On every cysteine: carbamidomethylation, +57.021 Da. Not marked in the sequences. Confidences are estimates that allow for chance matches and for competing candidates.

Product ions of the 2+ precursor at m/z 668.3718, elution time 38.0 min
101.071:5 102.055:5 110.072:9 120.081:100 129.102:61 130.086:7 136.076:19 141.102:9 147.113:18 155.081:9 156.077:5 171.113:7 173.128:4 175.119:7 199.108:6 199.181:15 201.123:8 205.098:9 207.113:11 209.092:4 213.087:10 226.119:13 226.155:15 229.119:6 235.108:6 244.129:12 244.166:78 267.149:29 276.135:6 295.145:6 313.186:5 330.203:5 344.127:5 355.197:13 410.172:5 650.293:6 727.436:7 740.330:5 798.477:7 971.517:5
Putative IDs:
- FFDKAAGLLEPK (confident, 99%)
Monoisotopic mass: 1334.7234 Da | Neutral mass: 1334.729 Da | Residues whose order the peaks leave open: A6-E10
Fragment assignments: imm. E (102.055), imm. F (120.081), y1-H2O (129.102), y1-NH3 (130.086), y1 (147.113), int. GL (171.113), y2-H2O (226.155), int. DK (244.129), y2 (244.166), a2 (267.149), b2 (295.145), int. AAGL (313.186), y3-H2O (355.197), b3 (410.172), y7 (727.436), y8 (798.477)

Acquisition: Sample origin: Macrostomum lignano. Experimental condition: strain: DV1. Protein cleavage by trypsin. Acquisition details: instrument Q Exactive, fragmentation HCD.